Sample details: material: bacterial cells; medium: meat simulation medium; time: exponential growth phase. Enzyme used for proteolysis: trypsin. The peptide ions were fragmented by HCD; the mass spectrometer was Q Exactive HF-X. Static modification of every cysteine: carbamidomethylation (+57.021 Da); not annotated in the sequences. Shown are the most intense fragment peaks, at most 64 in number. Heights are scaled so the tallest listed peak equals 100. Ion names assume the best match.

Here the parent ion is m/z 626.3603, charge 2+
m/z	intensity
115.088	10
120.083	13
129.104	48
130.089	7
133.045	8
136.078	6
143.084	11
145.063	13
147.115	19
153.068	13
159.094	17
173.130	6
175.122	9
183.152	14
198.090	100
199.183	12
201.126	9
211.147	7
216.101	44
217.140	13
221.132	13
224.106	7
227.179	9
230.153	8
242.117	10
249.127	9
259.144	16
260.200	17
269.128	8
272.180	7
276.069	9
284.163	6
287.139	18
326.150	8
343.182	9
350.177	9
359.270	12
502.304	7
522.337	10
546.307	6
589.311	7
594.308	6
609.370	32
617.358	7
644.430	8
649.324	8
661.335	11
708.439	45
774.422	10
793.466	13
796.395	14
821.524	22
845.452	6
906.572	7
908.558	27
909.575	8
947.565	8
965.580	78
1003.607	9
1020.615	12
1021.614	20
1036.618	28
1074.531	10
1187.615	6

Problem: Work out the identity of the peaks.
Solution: 115.088 (internal-AA-CO) | 129.104 (y1-H2O) | 130.089 (y1-NH3) | 136.078 (imm Y) | 143.084 (internal-AA) | 145.063 (b2) | 147.115 (y1) | 173.130 (internal-SL-CO) | 198.090 (b3-H2O) | 201.126 (internal-SL) | 216.101 (b3) | 259.144 (a4) | 260.200 (y2) | 269.128 (b4-H2O) | 287.139 (b4) | 326.150 (b5-H2O) | 350.177 (internal-VSY) | 359.270 (y3) | 522.337 (y4) | 609.370 (y5) | 617.358 (precursor-H2O++) | 708.439 (y6) | 821.524 (y7) | 908.558 (y8) | 947.565 (y9-H2O) | 965.580 (y9) | 1036.618 (y10)

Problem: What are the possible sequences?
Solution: {"GSAAGSLVSYVLK": "confident, 99%"}

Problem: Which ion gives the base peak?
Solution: That's b3-H2O at m/z 198.090, in other words the first 3 residues (GSA), charge 1+ after loss of water.

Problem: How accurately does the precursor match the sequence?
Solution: Calculation gives m/z 626.3508, hence an error of +15.2 ppm.